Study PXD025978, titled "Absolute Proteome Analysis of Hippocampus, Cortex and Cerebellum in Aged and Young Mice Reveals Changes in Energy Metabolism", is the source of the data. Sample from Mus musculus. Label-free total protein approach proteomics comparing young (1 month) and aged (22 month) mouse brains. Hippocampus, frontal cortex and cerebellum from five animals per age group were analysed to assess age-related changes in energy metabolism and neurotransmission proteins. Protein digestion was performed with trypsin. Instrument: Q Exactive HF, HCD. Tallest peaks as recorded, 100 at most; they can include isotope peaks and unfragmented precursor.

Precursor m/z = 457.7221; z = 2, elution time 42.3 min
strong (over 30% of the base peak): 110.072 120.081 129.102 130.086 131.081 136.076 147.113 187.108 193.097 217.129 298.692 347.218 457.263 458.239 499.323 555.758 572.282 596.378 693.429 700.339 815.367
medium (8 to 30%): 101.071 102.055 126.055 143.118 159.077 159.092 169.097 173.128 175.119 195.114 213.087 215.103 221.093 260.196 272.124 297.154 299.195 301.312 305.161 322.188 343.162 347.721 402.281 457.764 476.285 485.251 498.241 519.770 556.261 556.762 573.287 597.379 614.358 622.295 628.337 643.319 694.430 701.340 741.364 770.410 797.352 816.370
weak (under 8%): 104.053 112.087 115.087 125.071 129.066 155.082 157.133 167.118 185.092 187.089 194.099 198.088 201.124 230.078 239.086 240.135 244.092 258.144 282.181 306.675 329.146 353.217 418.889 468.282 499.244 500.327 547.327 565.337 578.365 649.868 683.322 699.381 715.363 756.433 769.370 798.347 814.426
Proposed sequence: VDGASYFR (99%)
Modified residues: none; Elemental formula: C41H59N11O13; Calculated mass: 913.4294 Da; Explained intensity: 29%; Backbone bonds with an ion: 7 of 7; Protein: Voltage-dependent R-type calcium channel subunit alpha-1E (Cacna1e, Q61290); Residues: 453-460; Protein's organism: Mus musculus; Stretches of unproven order: none
Peaks accounted for:
immonium R-17 112.09
immonium F 120.08
immonium Y 136.08
y1 175.12
a2 187.11
b2 215.10
internal DGA 244.09
b3 272.12
y2-17 305.16
y2 322.19
b4 343.16
y3 485.25
y4 572.28
y4 iso1 573.29
y5 643.32
y6 700.34
y6 iso1 701.34
y7-18 797.35
y7 815.37
y7 iso1 816.37